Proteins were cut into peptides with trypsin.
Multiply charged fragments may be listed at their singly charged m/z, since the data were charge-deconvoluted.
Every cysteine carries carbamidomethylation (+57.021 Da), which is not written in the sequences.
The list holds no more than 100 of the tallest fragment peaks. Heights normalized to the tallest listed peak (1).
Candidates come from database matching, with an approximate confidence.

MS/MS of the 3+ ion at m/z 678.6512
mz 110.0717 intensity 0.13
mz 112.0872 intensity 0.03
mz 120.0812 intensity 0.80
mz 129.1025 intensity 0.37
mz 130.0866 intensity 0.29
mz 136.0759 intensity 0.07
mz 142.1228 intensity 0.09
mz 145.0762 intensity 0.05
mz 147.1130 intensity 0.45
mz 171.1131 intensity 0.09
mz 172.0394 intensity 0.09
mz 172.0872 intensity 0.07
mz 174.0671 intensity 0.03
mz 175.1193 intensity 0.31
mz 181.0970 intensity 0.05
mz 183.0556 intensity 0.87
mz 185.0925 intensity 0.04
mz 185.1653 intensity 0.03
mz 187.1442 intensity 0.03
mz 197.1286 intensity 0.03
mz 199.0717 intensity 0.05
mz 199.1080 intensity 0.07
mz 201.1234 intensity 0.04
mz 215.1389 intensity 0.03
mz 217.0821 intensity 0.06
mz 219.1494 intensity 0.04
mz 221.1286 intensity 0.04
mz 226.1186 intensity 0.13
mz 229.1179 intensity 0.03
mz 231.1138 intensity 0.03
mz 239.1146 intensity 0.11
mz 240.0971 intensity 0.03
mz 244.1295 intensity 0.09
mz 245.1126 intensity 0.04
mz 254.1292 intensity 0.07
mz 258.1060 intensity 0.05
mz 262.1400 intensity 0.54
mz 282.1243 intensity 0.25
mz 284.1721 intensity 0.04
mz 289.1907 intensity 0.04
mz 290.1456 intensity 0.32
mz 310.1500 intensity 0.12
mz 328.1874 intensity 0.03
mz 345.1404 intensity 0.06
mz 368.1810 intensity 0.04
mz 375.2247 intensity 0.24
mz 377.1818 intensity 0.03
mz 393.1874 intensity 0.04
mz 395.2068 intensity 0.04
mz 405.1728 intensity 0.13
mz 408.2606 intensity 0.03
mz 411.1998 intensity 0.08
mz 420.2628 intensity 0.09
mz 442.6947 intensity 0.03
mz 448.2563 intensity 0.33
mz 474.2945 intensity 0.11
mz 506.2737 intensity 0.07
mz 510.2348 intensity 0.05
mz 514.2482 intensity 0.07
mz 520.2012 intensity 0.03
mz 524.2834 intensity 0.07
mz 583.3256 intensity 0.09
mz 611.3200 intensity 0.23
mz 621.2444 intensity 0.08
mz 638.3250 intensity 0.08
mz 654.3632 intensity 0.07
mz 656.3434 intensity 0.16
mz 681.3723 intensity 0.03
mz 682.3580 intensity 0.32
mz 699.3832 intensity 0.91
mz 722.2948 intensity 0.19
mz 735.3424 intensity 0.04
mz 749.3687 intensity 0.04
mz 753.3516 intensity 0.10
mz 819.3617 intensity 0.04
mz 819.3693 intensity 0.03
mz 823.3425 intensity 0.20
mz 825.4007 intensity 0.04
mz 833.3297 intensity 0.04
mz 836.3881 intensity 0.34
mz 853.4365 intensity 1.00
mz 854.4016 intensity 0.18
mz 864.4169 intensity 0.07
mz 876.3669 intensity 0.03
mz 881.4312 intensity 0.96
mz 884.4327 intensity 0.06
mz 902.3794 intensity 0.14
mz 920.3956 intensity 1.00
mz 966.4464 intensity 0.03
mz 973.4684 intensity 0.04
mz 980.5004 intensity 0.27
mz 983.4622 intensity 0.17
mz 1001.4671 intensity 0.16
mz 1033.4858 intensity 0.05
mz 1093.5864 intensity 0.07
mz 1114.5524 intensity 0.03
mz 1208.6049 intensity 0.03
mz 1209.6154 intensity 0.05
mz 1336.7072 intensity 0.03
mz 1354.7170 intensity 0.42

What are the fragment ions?
110.0717: immonium H, 112.0872: immonium R-17, 120.0812: immonium F, 175.1193: y1, 239.1146: b2, 290.1456: y2, 310.1500: b3, 377.1818: b7^2, 393.1874: b4-18, 405.1728: y3, 411.1998: b4, 506.2737: b5-18, 520.2012: y4, 524.2834: b5, 621.2444: y5, 638.3250: b6, 722.2948: y6, 735.3424: b7-18, 749.3687: b14-17^2, 753.3516: b7, 823.3425: y7, 836.3881: b8-18, 854.4016: b8, 902.3794: y8-18, 920.3956: y8, 973.4684: a9, 983.4622: b9-18, 1001.4671: b9, 1033.4858: y9, 1114.5524: b10

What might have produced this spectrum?
- THATLNDTFLPTTTDDDR (firm)